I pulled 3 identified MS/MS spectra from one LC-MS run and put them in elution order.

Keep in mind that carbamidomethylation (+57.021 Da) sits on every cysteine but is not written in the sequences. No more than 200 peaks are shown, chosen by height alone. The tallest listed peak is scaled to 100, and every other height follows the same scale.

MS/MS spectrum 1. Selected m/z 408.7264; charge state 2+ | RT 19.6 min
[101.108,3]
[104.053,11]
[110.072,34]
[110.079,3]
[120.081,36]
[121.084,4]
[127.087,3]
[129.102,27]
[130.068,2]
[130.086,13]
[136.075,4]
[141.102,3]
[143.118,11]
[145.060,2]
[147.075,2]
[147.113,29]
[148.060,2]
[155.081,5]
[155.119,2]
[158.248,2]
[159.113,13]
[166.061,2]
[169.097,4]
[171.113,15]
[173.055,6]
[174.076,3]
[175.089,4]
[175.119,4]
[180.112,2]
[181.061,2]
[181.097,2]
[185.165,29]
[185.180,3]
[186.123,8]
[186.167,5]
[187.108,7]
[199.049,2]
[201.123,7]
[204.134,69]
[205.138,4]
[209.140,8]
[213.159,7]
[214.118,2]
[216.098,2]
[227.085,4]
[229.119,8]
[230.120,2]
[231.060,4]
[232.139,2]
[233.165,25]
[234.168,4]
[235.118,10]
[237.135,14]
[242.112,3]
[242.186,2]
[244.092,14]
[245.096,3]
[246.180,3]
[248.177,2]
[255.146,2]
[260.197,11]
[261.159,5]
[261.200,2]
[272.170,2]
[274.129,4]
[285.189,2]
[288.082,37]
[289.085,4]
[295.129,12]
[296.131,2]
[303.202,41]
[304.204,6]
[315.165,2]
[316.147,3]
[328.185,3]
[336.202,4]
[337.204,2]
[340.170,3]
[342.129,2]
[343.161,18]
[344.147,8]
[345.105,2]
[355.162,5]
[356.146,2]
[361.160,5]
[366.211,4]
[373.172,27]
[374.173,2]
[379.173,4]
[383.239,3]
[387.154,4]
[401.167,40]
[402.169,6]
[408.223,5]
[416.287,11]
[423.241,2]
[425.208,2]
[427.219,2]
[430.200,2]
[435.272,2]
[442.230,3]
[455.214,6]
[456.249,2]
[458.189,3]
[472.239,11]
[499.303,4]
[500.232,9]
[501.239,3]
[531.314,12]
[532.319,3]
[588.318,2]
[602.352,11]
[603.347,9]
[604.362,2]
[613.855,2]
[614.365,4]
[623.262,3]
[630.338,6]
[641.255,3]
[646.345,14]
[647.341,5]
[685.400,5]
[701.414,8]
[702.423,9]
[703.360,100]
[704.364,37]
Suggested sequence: IGDDLVGK [99%]
Bond coverage: 7 of 7
Neutral mass: 815.438 Da
Fragment annotation:
imm. K 101.11
y1-H2O 129.10
y1-NH3 130.09
a2 143.12
y1 147.11
b2 171.11
y2-H2O 186.12
y2-NH3 187.11
y2 204.13
y2 13C 205.14
int GDD 288.08
int GDD 13C 289.09
y3 303.20
y3 13C 304.20
int DLV 328.19
int DDL 344.15
a4 373.17
a4 13C 374.17
b4 401.17
b4 13C 402.17
y4 416.29
y5 531.31
y5 13C 532.32
y6 646.35
y7 703.36
y7 13C 704.36

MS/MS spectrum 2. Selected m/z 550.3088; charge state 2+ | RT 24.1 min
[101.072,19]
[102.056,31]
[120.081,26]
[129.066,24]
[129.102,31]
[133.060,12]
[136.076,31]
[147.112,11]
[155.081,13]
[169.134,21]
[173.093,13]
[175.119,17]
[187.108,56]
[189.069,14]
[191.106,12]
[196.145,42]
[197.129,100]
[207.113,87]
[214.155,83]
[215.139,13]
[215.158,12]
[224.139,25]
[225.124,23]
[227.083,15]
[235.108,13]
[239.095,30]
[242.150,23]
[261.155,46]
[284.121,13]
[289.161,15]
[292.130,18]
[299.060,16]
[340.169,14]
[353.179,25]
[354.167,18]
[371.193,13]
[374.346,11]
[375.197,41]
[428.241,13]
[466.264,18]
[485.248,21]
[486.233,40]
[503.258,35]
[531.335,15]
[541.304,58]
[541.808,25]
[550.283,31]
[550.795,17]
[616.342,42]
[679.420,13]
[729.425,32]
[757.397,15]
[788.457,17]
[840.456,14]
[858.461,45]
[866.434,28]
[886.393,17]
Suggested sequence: QIELIQNGGK [99%]
Bond coverage: 7 of 9
Neutral mass: 1098.603 Da
Fragment annotation:
a1 101.07
imm. E 102.06
y1-H2O 129.10
y1 147.11
y2-NH3 187.11
a2 214.16
a2 13C 215.16
b2-H2O 224.14
b2-NH3 225.12
b2 242.15
y3 261.16
b3-H2O 353.18
b3-NH3 354.17
b3 371.19
y4 375.20
b4-H2O 466.26
y5-NH3 486.23
y5 503.26
prec-H2O++ 541.30
prec-H2O++ 13C 541.81
y6 616.34
y7 729.43
y8-H2O 840.46
y8 858.46

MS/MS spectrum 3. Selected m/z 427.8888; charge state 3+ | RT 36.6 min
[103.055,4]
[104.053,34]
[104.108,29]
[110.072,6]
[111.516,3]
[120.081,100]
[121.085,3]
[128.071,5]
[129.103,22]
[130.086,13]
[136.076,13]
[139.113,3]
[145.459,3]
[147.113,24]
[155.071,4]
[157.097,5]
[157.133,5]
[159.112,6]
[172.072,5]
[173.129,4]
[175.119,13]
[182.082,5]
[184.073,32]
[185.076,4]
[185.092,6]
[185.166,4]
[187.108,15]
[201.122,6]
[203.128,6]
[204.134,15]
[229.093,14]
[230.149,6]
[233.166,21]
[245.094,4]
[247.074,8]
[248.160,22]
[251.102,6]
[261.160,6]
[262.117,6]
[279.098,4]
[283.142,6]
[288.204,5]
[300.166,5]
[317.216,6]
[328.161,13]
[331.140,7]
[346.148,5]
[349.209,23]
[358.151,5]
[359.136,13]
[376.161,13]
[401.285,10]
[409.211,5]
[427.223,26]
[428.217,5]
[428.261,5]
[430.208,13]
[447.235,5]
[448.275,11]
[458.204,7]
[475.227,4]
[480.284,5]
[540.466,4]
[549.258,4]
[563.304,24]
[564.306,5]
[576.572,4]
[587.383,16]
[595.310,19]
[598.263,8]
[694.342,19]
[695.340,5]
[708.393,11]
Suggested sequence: FNGGVIMDVTTK [99%]
Bond coverage: 9 of 11
Neutral mass: 1280.645 Da
Fragment annotation:
imm. M 104.05
imm. F 120.08
imm. F 13C 121.09
y1-H2O 129.10
y1-NH3 130.09
y1 147.11
int GV 157.10
int NG 172.07
int VT-CO 173.13
int VT 201.12
int NGG 229.09
y2-H2O 230.15
b2-NH3 245.09
int MD 247.07
y2 248.16
b2 262.12
int NGGV 328.16
y3 349.21
b4-H2O 358.15
b4-NH3 359.14
b4 376.16
a5 447.24
y4 448.28
b5-NH3 458.20
b5 475.23
y5 563.30
y5 13C 564.31
y6 694.34
y6 13C 695.34

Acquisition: Cleavage enzyme: trypsin. Setup: Q Exactive HF, HCD.